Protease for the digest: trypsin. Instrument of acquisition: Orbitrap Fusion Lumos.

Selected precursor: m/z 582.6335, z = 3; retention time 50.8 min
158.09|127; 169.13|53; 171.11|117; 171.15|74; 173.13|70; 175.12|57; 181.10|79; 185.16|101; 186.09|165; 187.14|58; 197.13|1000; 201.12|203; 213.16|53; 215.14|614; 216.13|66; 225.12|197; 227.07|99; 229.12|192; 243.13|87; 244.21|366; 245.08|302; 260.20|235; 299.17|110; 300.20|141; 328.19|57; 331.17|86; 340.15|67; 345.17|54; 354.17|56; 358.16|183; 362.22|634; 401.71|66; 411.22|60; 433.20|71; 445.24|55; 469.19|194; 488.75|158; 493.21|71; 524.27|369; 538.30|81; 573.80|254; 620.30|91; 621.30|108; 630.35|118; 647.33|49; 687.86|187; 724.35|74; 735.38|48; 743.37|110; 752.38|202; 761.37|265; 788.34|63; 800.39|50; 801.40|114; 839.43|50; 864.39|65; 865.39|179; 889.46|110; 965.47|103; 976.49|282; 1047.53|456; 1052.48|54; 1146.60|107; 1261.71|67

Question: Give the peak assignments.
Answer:
y2 +LK 260.20
y5 +EEE 647.33
y6 +N 761.37
y7 +K 889.46
y7++ 445.24
y8 +S 976.49
y8++ 488.75
y9 +A 1047.53
y9++ 524.27
y10 +V 1146.60
y10++ 573.80
y11++ +L 630.35
y12++ +D 687.86
y13++ +E 752.38
b2 +EI 243.13
b14++ 800.39
y13-H2O++ 743.37
b2-H2O 225.12
b3-H2O 354.17
b4-H2O 469.19
a2 215.14
internal VA 171.11
internal LV-CO 185.16
internal DL-CO 201.12
internal LV 213.16
internal SK 216.13
internal ED-H2O 227.07
internal DL 229.12
internal ED 245.08
internal DLV 328.19
internal IED-H2O 340.15
internal IED 358.16

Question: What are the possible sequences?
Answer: {"EIEDLVASKNEEELK": "very strong"}

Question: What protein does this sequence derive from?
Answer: Phosphoglucomutase/phosphomannomutase family protein (EHI_185280, C4M3Z6), residues 34 to 48.

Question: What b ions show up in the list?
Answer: b2 and b14.